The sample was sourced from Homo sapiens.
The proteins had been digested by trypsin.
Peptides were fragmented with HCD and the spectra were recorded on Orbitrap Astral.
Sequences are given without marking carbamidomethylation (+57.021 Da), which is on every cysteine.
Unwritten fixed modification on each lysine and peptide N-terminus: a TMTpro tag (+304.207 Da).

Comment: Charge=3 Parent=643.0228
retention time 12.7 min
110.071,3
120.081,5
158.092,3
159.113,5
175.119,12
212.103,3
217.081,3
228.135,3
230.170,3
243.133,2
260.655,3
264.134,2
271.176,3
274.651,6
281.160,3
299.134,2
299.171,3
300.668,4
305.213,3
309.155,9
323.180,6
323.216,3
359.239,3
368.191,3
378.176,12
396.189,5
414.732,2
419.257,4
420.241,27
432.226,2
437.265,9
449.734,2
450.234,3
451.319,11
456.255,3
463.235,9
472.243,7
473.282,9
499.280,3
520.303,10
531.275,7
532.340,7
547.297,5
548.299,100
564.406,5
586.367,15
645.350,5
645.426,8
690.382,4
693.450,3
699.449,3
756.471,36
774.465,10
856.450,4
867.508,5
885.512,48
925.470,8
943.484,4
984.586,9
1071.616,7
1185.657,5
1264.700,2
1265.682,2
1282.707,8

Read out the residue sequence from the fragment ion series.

For precursor m/z 643.0228 and charge 3+: neutral mass 1926.047 Da.

y fragments, read from the C-terminus, starting with one water and one proton (19.018):
y1 175.119: +156.101 = R
y3 359.239: +184.120 = possibly A + L/I
y4 473.282: +114.043 = N
y5 586.367: +113.085 = L/I
y6 699.449: +113.082 = L/I
y7 756.471: +57.022 = G
y8 885.512: +129.041 = E
y9 984.586: +99.074 = V
y10 1071.616: +87.030 = S
y11 1185.657: +114.041 = N
y12 1282.707: +97.050 = P
Gap between the last y ion and the whole peptide (MH+): 644.35 = an unassigned stretch

b series | from N-terminus | start H+ (1.007):
b1 420.241: +419.234 = D with the terminal +304.21
b2 548.299: +128.058 = Q
b3 645.350: +97.051 = P
b5 856.450: +211.100 = possibly N + P
b6 943.484: +87.034 = S

Result: DQPPNSVEGLLN[184.120]R, incomplete where a mass is shown. Mass does not tell L from I, so L stands for either.

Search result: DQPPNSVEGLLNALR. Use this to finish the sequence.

Gap 184.120 -> AL (184.121)
The whole peptide comes to 1926.050 Da, against 1926.047 measured.

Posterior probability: 0.99
Fragment assignments: y1-NH3 at 158.092 | y1 at 175.119 | internal PN at 212.103 | internal LN at 228.135 | y2-NH3 at 271.176 | internal PNS at 299.134 | internal LNA at 299.171 | cleaved tag at 305.213 | internal PPN at 309.155 | y3 at 359.239 | internal PPNS at 396.189 | b1 at 420.241 | y4-NH3 at 456.255 | y4 at 473.282 | a2 at 520.303 | b2-NH3 at 531.275 | b2 at 548.299 | y5 at 586.367 | b3 at 645.350 | y13²⁺ at 690.382 | y6 at 699.449 | y7 at 756.471 | b5 at 856.450 | y8-H2O at 867.508 | y8 at 885.512 | b6-H2O at 925.470 | b6 at 943.484 | y9 at 984.586 | y10 at 1071.616 | y11 at 1185.657 | y12-H2O at 1264.700 | y12-NH3 at 1265.682 | y12 at 1282.707